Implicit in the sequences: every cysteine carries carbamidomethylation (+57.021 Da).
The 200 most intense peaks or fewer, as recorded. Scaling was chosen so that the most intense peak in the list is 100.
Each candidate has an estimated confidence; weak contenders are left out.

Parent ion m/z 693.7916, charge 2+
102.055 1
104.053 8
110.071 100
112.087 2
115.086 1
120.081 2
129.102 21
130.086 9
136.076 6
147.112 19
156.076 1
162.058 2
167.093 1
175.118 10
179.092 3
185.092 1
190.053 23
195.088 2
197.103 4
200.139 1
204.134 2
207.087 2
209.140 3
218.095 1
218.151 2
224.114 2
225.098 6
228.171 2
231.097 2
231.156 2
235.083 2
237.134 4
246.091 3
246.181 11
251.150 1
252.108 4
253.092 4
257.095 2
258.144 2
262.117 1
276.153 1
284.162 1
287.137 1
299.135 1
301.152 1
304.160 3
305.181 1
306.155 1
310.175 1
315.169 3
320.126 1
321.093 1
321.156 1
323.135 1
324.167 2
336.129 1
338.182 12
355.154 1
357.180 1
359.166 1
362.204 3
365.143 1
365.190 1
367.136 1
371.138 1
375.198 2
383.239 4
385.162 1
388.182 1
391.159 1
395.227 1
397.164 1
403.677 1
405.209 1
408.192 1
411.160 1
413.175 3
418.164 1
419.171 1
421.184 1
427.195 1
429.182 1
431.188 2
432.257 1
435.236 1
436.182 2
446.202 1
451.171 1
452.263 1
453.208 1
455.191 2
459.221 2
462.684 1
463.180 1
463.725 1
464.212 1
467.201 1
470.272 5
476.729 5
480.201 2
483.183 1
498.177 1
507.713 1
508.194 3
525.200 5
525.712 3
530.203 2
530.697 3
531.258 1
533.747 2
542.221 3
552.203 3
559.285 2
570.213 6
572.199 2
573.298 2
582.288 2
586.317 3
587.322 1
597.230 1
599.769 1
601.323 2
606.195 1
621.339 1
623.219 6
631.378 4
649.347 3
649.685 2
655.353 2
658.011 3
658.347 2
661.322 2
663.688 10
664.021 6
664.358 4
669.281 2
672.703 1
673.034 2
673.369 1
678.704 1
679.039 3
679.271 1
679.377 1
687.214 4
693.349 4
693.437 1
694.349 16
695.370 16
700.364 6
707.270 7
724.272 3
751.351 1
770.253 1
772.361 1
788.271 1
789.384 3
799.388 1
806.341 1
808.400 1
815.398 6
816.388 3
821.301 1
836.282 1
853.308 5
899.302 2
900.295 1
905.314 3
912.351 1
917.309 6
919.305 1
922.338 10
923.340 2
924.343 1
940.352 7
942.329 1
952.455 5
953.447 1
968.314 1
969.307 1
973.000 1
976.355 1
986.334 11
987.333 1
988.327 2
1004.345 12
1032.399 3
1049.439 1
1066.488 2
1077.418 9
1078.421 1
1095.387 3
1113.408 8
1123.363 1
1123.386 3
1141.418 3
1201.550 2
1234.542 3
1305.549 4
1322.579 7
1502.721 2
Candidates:
- [Acetyl]-M[Oxidation]MNHDTESHVK (very likely)
- [Acetyl]-MM[Oxidation]NHDTESHVK (long shot)
The doubt is over which residue is modified.
Molecular formula: C55H87N17O21S2
Calculated mass: 1385.5704 Da
Share of listed intensity explained: 53%
Bonds covered: 10 of 10
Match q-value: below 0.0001
Residues the ladder does not order: none
Fragment ions (best match): 102.055 (imm E), 104.053 (imm M), 110.071 (imm H), 129.102 (y_1-H2O), 130.086 (y_1-NH3), 147.112 (y_1), 162.058 (a_1), 190.053 (b_1), 197.103 (int SH-CO), 207.087 (int SH-H2O), 209.140 (int HV-CO), 218.095 (int MN-CO), 224.114 (int NH-CO), 225.098 (int SH), 228.171 (y_2-H2O), 231.097 (int TE), 237.134 (int HV), 246.091 (int MN), 246.181 (y_2), 252.108 (int NH), 253.092 (int HD), 257.095 (b_2-CH4SO), 306.155 (int SHV-H2O), 321.093 (b_2), 324.167 (int SHV), 367.136 (int NHD), 371.138 (b_3-CH4SO), 383.239 (y_3), 408.192 (y_7 2+), 452.263 (y_4-H2O), 453.208 (int ESHV), 455.191 (int TESH), 470.272 (y_4), 476.729 (y_8 2+), 483.183 (int HDTE), 498.177 (int MNHD), 508.194 (b_4-CH4SO), 533.747 (y_9 2+), 572.199 (b_4), 582.288 (y_5-NH3), 623.219 (b_5-CH4SO), 687.214 (b_5), 700.364 (y_6), 724.272 (b_6-CH4SO), 770.253 (b_6-H2O), 788.271 (b_6), 815.398 (y_7), 853.308 (b_7-CH4SO), 899.302 (b_7-H2O), 917.309 (b_7), 940.352 (b_8-CH4SO), 952.455 (y_8), 976.355 (a_8), 986.334 (b_8-H2O), 987.333 (b_8-H2O 13C), 1004.345 (b_8), 1066.488 (y_9), 1113.408 (a_9), 1123.386 (b_9-H2O), 1141.418 (b_9)

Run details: This sample is of Schistosoma mansoni origin. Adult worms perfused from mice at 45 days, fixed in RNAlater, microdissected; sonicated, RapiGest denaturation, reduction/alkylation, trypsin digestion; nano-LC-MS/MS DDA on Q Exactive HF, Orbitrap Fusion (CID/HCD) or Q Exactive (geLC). Recorded for this sample: material: male head; time: adult, 45 days after mouse infection; sex: male. The digestion used trypsin.